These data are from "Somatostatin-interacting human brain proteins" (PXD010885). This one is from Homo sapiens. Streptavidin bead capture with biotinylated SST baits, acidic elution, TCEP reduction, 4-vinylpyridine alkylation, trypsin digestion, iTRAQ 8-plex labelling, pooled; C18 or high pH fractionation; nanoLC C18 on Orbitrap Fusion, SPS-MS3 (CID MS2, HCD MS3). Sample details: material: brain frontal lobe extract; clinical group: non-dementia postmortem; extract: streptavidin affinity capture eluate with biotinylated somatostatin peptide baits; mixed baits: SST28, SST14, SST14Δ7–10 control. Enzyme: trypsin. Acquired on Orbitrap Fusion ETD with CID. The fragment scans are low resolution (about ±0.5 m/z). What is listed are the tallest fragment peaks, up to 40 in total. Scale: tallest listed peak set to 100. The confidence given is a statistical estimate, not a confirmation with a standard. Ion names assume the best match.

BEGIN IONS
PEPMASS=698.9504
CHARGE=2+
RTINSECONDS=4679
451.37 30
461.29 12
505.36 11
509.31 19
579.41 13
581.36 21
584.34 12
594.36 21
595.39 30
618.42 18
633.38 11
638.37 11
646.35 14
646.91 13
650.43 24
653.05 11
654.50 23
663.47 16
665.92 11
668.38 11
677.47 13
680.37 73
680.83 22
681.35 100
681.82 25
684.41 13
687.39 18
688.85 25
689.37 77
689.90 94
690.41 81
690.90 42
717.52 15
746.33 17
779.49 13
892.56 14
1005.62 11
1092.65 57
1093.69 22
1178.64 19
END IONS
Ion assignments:
451.37 → y1
505.36 → b2
618.42 → b3
663.47 → y3-NH3
680.37 → y3
689.90 → prec-H2O++
717.52 → b4
779.49 → y4
892.56 → y5
1005.62 → y6
Call: (+304.21)-SLLVQTK(+304.21)
Estimated confidence: 98%
Elemental formula: C49[13C]14H113N15[15N]2O17; Mass error: -3.5 ppm; Matched intensity: 27%; Protein match: Large ribosomal subunit protein uL3 (RPL3, P39023); Location: 350-356; Measured neutral mass: 1395.886 Da